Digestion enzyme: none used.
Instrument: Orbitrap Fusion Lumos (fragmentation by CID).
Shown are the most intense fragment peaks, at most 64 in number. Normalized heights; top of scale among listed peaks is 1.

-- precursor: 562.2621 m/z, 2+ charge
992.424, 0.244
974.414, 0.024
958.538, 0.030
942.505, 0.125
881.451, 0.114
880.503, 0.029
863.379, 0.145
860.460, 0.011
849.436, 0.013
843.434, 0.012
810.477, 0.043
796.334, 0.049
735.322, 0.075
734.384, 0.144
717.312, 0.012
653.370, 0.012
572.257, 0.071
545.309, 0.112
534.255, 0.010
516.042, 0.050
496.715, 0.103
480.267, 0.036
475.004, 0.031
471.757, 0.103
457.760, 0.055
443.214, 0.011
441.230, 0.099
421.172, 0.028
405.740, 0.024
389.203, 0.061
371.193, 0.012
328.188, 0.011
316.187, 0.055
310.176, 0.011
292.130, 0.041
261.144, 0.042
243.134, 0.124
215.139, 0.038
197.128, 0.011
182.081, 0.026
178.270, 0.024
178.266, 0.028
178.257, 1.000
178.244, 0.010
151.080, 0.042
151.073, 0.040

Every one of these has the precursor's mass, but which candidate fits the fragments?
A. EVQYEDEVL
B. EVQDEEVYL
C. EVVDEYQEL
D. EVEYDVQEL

EVVDEYQEL, option C. How many b and y ions does each candidate match? 1 for A, 1 for B, 9 for C and 5 for D.

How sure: almost certain
Annotated peaks: 992.424 b8, 863.379 b7, 243.134 y2-H2O, 735.322 b6, 572.257 b5, 389.203 y3, 796.334 y6, 261.144 y2, 421.172 internal EYQ, 974.414 b8-H2O, 371.193 y3-H2O, 717.312 b6-H2O, 310.176 b3-H2O, 443.214 b4, 328.188 b3, 534.255 y4-H2O